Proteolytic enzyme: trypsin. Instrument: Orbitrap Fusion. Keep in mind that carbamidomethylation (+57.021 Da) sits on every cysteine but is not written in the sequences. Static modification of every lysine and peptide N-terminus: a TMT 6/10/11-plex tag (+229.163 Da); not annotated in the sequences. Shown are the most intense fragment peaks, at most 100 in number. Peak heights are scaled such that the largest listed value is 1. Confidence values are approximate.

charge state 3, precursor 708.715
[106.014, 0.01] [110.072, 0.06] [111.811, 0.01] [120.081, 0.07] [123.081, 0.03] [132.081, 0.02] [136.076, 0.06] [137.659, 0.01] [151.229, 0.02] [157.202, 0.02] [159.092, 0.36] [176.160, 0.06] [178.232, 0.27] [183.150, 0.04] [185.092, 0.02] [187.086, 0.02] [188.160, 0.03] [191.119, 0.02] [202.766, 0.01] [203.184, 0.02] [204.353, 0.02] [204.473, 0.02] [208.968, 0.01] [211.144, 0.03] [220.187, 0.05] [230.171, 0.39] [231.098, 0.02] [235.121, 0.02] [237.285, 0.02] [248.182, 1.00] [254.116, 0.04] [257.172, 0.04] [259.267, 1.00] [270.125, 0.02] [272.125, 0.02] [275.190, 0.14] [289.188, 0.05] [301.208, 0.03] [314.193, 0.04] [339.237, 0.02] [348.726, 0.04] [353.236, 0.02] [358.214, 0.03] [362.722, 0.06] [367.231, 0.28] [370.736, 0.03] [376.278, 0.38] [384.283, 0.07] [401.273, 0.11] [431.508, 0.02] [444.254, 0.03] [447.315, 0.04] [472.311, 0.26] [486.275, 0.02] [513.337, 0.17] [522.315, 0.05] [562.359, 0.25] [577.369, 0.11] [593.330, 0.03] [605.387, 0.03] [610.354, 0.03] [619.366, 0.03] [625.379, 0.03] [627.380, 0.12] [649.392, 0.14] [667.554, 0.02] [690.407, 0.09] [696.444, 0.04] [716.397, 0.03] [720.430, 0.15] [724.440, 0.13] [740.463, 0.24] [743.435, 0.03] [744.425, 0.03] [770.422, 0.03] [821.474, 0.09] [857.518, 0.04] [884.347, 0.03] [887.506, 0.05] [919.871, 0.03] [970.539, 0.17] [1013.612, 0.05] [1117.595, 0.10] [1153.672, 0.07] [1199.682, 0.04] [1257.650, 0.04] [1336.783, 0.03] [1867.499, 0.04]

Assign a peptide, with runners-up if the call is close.
HPLFYTEWTASWK
Reliability: near certain, 99%

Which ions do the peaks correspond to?
376.28 y1+ | 562.36 y2+ | 649.39 y3+ | 720.43 y4+ | 821.47 y5+ | 367.23 b1+ | 577.37 b3+ | 289.19 b3++ | 724.44 b4+ | 362.72 b4++ | 887.51 b5+ | 444.25 b5++ | 1117.60 b7+ | 970.54 b6-H2O+ | 339.24 a1+ | 696.44 a4+ | 358.21 int PLF | 110.07 imm. H | 120.08 imm. F | 136.08 imm. Y | 159.09 imm. W | 230.17 whole tag

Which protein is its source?
Uncharacterized FAD-linked oxidoreductase YvdP (yvdP, O06997), residues 362 to 374.

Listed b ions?
b1, b3, b4, b5 and b7.

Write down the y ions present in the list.
y1, y2, y3, y4 and y5.